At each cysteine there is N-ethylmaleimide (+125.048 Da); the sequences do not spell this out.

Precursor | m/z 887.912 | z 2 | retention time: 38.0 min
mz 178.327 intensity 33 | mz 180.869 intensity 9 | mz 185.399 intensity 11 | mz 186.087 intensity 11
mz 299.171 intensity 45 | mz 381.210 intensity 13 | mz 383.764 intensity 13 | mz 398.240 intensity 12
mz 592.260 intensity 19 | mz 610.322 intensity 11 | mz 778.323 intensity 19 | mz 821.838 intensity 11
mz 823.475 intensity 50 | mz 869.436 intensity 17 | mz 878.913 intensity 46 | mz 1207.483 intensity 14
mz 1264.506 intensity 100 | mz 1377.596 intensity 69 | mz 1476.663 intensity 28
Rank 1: QGIVLGGENEGESSEGGR
Match probability: 90%
Calculated monoisotopic mass: 1773.8129 Da
Backbone bonds with an ion: 7 of 17
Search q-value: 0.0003
Protein: BY PROTMAP: gi|472584223|gb|EMS21829.1| DUF221 domain containing membrane protein [Rhodosporidium toruloides NP11] gi|647394451|emb|CDR35681.1| RHTO0S01e04764g1_1 [Rhodosporidium toruloides] (FGENESH: predicted gene_10.148, A0A0K3CLY2)
Neutral mass: 1773.809 Da
Order taken from the database: Q1-G2, G7-E10, G11-E12, S13-R18
Fragment matches:
b_2 186.087
b_3 299.171
b_4-NH3 381.210
b_4 398.240
y_6 592.260
y_8 778.323
precursor-H2O++ 878.913
y_12 1207.483
y_13 1264.506
y_14 1377.596
y_15 1476.663

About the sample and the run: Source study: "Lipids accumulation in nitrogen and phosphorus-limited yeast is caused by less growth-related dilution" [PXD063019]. Species in the dataset: Yarrowia lipolytica and Rhodotorula toruloides. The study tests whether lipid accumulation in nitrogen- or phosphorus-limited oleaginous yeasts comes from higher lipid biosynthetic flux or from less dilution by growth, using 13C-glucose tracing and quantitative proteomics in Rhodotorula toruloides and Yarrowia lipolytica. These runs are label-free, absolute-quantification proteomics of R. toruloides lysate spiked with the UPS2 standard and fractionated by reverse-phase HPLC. Sample details: strain: IFO0880; material: cells; method: label-free data-dependent acquisition, Orbitrap Fusion Lumos. Protease: trypsin. The technique used to fragment the peptides was HCD.